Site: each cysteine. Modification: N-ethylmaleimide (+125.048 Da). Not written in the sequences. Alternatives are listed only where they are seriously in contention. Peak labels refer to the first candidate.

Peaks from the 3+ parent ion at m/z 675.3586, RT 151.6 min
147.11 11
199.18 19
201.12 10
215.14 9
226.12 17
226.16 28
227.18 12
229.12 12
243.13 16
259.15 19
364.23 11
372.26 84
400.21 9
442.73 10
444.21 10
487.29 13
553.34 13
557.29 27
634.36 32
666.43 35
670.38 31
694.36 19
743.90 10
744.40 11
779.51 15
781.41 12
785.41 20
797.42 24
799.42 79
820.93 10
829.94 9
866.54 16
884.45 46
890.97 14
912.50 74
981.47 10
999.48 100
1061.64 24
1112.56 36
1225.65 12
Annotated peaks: 147.11 y1 +K, 372.26 y3 +PK, 487.29 y4 +D, 634.36 y5 +F, 797.42 y6 +Y, 884.45 y7 +S, 442.73 y7^2, 999.48 y8 +D, 1112.56 y9 +L, 1225.65 y10 +L, 890.97 y15^2, 444.21 b4, 557.29 b5 +L, 670.38 b6 +L, 799.42 b7 +E, 400.21 b7^2, 912.50 b8 +L, 981.47 y8-H2O, 226.12 b2-H2O, 781.41 b7-H2O, 199.18 internal LL-CO, 201.12 internal LD-CO, 215.14 internal EL-CO, 226.16 internal PK, 227.18 internal LL, 229.12 internal LD, 243.13 internal EL
Peptide: DKAELLELLDSYFDPKK [confident]
PTMs: none; Calculated monoisotopic mass: 2023.0514 Da; Share of listed intensity explained: 78%; Bonds covered: 13 of 16; Protein match: Maternal protein exuperantia (exu, P28750); Species: Drosophila melanogaster; Observed mass: 2023.054 Da

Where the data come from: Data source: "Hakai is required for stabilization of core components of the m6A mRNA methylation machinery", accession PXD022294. Sampled organism(s): Drosophila melanogaster. The digesting enzyme was trypsin. Which instrument and fragmentation? Q Exactive Plus and HCD.